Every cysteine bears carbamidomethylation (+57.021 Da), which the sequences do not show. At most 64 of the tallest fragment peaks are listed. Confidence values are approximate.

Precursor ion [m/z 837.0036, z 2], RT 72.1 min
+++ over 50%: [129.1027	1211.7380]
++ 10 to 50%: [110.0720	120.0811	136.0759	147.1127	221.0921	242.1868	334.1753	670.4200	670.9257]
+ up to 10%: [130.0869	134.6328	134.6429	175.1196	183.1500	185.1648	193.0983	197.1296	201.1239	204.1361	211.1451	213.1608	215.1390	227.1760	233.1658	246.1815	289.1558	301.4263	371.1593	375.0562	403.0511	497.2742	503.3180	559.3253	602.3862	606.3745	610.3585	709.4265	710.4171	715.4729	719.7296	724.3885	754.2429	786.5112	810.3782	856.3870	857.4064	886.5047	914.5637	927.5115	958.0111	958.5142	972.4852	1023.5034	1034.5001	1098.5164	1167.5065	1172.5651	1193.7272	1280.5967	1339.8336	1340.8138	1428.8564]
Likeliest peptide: GYIKPSIQAIVSGIVK
Reliability: firm, 99%
Formula: C78H133N19O21 | Monoisotopic mass: 1671.9923 Da | Error: +0.2 ppm | Share of listed intensity explained: 60% | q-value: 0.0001 | From protein: Neutral ceramidase (asah2, Q5W7F1) | Location: 171-186 | Taxon: Danio rerio
Labelled peaks:
ion	m/z
y1-H2O	129.10
y1-NH3	130.09
Y immonium	136.08
y1	147.11
a2	193.10
b2	221.09
y2	246.18
b3	334.18
int. PSIQA	497.27
y5	503.32
b5	559.33
y6	602.39
y12^2+	606.37
int. PSIQAI	610.36
y13^2+	670.42
y13^2+ iso1	670.93
y7	715.47
y8	786.51
y9	914.56
y12-H2O	1193.73
y12	1211.74
y13	1339.83

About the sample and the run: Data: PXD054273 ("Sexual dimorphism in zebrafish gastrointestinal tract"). The sample is from Danio rerio. Conditions of this sample: material: gastrointestinal tract. Protein cleavage by trypsin. Acquisition: HCD on Q Exactive HF.